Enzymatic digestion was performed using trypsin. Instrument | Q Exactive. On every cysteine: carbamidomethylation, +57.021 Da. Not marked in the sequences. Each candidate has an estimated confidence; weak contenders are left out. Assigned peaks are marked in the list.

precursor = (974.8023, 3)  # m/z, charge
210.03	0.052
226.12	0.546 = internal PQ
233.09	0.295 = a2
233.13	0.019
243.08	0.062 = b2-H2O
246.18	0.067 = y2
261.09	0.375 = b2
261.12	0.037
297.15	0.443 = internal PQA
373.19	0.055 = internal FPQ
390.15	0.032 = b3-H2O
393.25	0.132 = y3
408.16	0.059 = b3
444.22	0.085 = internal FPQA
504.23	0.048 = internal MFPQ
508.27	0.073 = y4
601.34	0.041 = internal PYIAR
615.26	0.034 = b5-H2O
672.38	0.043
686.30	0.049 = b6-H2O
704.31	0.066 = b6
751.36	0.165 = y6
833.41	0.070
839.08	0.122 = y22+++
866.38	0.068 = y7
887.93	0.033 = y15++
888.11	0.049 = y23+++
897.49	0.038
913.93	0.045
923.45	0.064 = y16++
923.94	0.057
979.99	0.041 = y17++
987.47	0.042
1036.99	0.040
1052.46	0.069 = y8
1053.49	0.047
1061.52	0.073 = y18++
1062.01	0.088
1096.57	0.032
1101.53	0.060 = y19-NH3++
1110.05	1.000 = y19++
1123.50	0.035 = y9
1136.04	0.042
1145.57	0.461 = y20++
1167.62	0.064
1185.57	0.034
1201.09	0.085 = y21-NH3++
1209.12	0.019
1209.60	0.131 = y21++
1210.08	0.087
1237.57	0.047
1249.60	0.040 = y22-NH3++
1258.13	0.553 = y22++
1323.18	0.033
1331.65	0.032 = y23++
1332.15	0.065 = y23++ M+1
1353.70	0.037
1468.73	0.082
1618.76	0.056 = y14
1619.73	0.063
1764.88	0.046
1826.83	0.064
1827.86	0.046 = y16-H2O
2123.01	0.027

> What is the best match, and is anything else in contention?
1) EMFPQAPYIARPGNINAWDNEDFVK 99%